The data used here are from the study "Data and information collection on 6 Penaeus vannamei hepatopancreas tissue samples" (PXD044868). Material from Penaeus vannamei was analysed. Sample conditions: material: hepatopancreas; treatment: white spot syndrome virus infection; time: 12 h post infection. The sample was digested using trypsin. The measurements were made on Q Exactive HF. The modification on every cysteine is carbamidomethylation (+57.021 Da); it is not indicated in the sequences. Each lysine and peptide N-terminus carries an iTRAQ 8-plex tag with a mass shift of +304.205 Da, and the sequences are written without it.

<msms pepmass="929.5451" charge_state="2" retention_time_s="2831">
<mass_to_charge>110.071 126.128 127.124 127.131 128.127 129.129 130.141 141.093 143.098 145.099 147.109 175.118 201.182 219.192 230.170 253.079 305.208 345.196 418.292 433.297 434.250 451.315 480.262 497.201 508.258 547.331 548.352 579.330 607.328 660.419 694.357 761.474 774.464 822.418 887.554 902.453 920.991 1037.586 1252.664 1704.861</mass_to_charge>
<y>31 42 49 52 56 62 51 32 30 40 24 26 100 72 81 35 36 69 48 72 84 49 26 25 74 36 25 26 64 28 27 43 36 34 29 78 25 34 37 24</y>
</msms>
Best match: EILNLATAYNK
Confidence in the match: probable
Chemical formula: C70[13C]14H140N20[15N]2O24 | Error: -3.5 ppm | Explained intensity: 16% | Bonds covered: 6 of 10 | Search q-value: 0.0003 | Source protein: 26S proteasome non-ATPase regulatory subunit 14 (C7M84_023808, A0A3R7NBY5) | Location: 248-258 | Species: Penaeus vannamei | Neutral mass: 1857.076 Da
Interpreted peaks:
* 305.208 = whole tag
* 434.250 = b1
* 451.315 = y1
* 547.331 = b2
* 660.419 = b3
* 774.464 = b4
* 887.554 = b5